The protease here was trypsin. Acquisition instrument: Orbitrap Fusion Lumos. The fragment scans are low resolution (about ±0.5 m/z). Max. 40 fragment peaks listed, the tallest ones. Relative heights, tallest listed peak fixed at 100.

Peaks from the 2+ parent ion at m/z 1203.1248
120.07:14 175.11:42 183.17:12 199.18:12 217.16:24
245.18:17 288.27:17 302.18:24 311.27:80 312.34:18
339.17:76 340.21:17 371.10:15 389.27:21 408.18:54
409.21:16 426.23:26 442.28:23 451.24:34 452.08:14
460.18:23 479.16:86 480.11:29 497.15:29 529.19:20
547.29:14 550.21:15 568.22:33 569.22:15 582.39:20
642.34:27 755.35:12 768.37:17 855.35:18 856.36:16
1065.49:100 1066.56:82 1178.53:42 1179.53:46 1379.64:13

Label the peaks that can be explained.
175.11 → y1+
288.27 → y2+
451.24 → y3+
582.39 → y4+
768.37 → y5+
855.35 → y6+
1065.49 → y8+
1178.53 → y9+
339.17 → b4+
426.23 → b5+
497.15 → b6+
568.22 → b7+
408.18 → b5-H2O+
479.16 → b6-H2O+
550.21 → b7-H2O+
120.07 → imm. F
452.08 → y3+ 13C
569.22 → b7+ 13C
1066.56 → y8+ 13C

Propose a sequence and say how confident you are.
(pyro)-QGAVSAAPFGSASILPISWMYIR
Confidence in the match: very strong, 98%
Other contenders: none found

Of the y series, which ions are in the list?
y1, y2, y3, y4, y5, y6, y8 and y9.

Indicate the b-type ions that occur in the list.
b4, b5, b6 and b7.

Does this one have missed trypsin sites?
None were missed.